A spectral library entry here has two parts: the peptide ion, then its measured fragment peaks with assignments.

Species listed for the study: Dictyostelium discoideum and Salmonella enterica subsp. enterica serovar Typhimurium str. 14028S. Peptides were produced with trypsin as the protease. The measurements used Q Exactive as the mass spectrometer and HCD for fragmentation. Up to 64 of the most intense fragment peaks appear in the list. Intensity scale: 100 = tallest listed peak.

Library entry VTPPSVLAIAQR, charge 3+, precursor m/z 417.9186
(110.071,3)
(119.049,16)
(120.081,36)
(123.117,9)
(128.107,29)
(129.102,11)
(130.086,8)
(136.075,4)
(138.091,4)
(147.113,12)
(155.117,4)
(157.133,25) = LA-CO internal
(158.092,3) = y1-NH3
(173.128,35) = a2
(175.119,49) = y1
(185.092,4) = PS internal
(185.127,12) = LA internal
(195.113,3) = PP internal
(199.180,21)
(200.102,7) = AQ internal
(201.123,26) = b2
(202.106,11)
(227.174,9)
(229.119,3)
(243.146,4)
(244.152,8) = y4++
(246.180,4)
(260.197,4)
(261.157,3)
(264.134,10) = PPS-H2O internal
(266.150,7) = PSV-H2O internal
(282.144,19) = PPS internal
(284.159,6) = PSV internal
(286.149,9) = y2-NH3
(303.176,22) = y2
(316.128,4)
(322.186,25)
(353.216,11)
(357.184,6) = y3-NH3
(363.202,15)
(374.213,100) = y3
(381.213,33) = PPSV internal
(400.227,9)
(466.302,3)
(474.288,12)
(477.789,8) = y9++
(487.297,67) = y4
(494.235,5)
(494.296,19) = PPSVL internal
(526.315,30) = y10++
(537.335,4)
(558.335,84) = y5
(563.319,21) = b6-H2O
(565.334,24) = PPSVLA internal
(581.330,22) = b6
(607.316,20)
(671.417,19) = y6
(676.395,7) = b7-H2O
(678.417,4)
(694.404,4) = b7
(747.434,3) = b8-H2O
(770.485,7) = y7
(857.510,15) = y8
(954.571,18) = y9
Chance of being right: 99%

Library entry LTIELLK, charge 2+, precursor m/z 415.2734
(102.091,7)
(102.276,2)
(110.071,3)
(111.044,2)
(119.049,11)
(120.081,13)
(123.117,21)
(125.107,8)
(129.102,32) = y1-H2O
(130.086,13) = y1-NH3
(131.070,3)
(133.086,100)
(142.122,28)
(143.093,12)
(143.117,29)
(145.049,3)
(147.112,24) = y1
(152.106,13)
(164.746,2)
(169.061,2)
(169.133,8)
(171.111,2)
(175.118,3)
(177.112,25)
(184.132,3)
(186.087,7)
(187.143,56) = a2
(190.124,2)
(193.138,10)
(197.128,12) = b2-H2O
(201.123,4)
(202.107,23)
(215.138,36) = b2
(216.122,4)
(221.138,2)
(242.185,3) = y2-H2O
(243.132,23)
(250.153,12)
(260.196,26) = y2
(267.114,4)
(284.186,3)
(284.681,3)
(291.600,2)
(302.148,12)
(326.171,3) = TIE-H2O internal
(344.180,22) = TIE internal
(344.362,2)
(344.975,29)
(354.165,9)
(356.216,24) = IEL internal
(371.224,3)
(373.279,20) = y3
(439.255,7) = b4-H2O
(457.264,17) = b4
(467.244,3)
(484.310,4) = y4-H2O
(485.286,4)
(502.324,26) = y4
(570.346,2) = b5
(615.406,55) = y5
(698.441,2) = y6-H2O
(716.454,50) = y6
(726.434,11)
(750.573,2)
Chance of being right: 98%

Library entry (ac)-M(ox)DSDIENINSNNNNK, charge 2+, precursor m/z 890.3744
(129.102,3) = y1-H2O
(147.112,3) = y1
(149.048,2)
(150.566,2)
(160.042,2)
(162.058,3) = a1
(167.055,3)
(175.071,2) = DS-CO internal
(178.053,3)
(190.053,100) = b1
(203.066,2) = DS internal
(210.025,3)
(239.095,2)
(261.155,6) = y2
(299.060,3)
(300.082,6) = DSD-H2O internal
(305.079,19) = b2
(318.093,17) = DSD internal
(355.069,3)
(357.180,2)
(358.168,3) = y3-NH3
(359.027,10)
(364.115,2) = a3
(375.197,7) = y3
(377.063,2)
(392.111,12) = b3
(403.183,3)
(417.725,2)
(431.178,7) = DSDI internal
(443.137,3) = b4-CH4SO
(489.128,19) = b4-H2O
(489.240,8) = y4
(507.138,46) = b4
(510.610,2)
(542.208,2)
(560.219,2)
(579.250,2)
(592.226,2) = a5
(603.281,7) = y5
(620.218,12) = b5
(673.295,2)
(690.315,18) = y6
(691.309,2)
(749.265,6) = b6
(769.291,2)
(770.308,2)
(771.323,2)
(786.327,2)
(787.333,14) = y7-NH3
(804.356,37) = y7
(826.423,4)
(872.429,2)
(917.428,9)
(976.379,11)
(1014.447,3) = y9-NH3
(1031.482,20) = y9
(1113.544,4)
(1143.487,9)
(1160.524,24) = y10
(1273.607,6) = y11
(1388.635,3) = y12
(1475.167,2)
(1475.621,2)
(1713.644,2)
Chance of being right: 99%

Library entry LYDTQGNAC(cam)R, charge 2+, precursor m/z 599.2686
(101.071,5) = Imm-Q
(102.055,2)
(102.371,3)
(110.071,14)
(120.081,5)
(129.102,33)
(130.086,4)
(136.075,93) = Imm-Y
(143.118,59)
(147.112,10)
(157.132,3)
(158.092,3) = y1-NH3
(173.127,4)
(175.119,23) = y1
(178.053,2)
(187.143,3)
(189.087,5) = DT-CO internal
(190.064,9)
(201.124,3)
(210.025,8)
(211.180,10)
(217.080,10) = DT internal
(233.980,3)
(234.144,5)
(249.159,99) = a2
(251.099,7) = YD-CO internal
(256.201,53)
(277.154,22) = b2
(279.097,14) = YD internal
(284.196,4)
(289.132,11) = y5++
(335.151,5) = y2
(371.222,3)
(392.179,13) = b3
(395.169,3) = y7-NH3++
(406.186,5) = y3
(450.220,3)
(471.216,3)
(499.294,4)
(520.228,11) = y4
(577.249,60) = y5
(590.285,6)
(688.281,11) = y6-NH3
(705.306,23) = y6
(766.329,4)
(776.399,3)
(806.237,3)
(806.355,43) = y7
(807.348,13)
(816.071,3)
(826.373,6)
(881.359,13)
(883.381,4)
(903.366,8) = y8-H2O
(904.353,12) = y8-NH3
(905.436,10)
(913.408,26)
(921.196,4)
(921.380,100) = y8
(1068.499,6)
(1082.461,3)
(1084.437,21) = y9
(1147.879,3)
(1164.971,3)
Chance of being right: 99%

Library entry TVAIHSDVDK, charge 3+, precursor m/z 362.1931
(101.071,17)
(107.166,2)
(110.071,30) = Imm-H
(112.149,2)
(120.081,32)
(128.107,10)
(129.102,47) = y1-H2O
(130.086,26) = y1-NH3
(135.043,2)
(136.075,39)
(143.118,13)
(147.113,35) = y1
(155.081,3)
(157.133,30) = AI-CO internal
(158.092,3)
(159.112,3)
(162.091,11)
(166.061,2)
(167.044,2)
(173.128,100) = a2
(175.119,14)
(185.127,2) = AI internal
(187.107,5)
(187.144,13)
(197.128,3)
(201.123,13) = b2
(204.133,4)
(207.112,72)
(210.025,10)
(215.139,3)
(225.098,3) = HS internal
(226.118,5)
(233.165,3)
(235.107,4)
(244.165,8) = a3
(246.155,11)
(249.122,2)
(249.160,5)
(251.046,24)
(262.139,29) = y2
(300.098,2)
(322.187,5) = AIH internal
(340.126,5) = HSD internal
(341.659,11) = y6-H2O++
(344.016,3)
(345.175,4)
(350.666,43) = y6++
(351.665,3)
(407.207,9) = y7++
(411.203,3)
(442.726,11) = y8++
(472.238,14)
(476.237,3) = y4
(490.251,30)
(509.271,4)
(524.246,4)
(554.048,3)
(554.216,16)
(563.260,19) = y5
(609.293,3)
(611.305,3)
(626.477,3)
(637.316,4)
(700.323,24) = y6
Chance of being right: 99%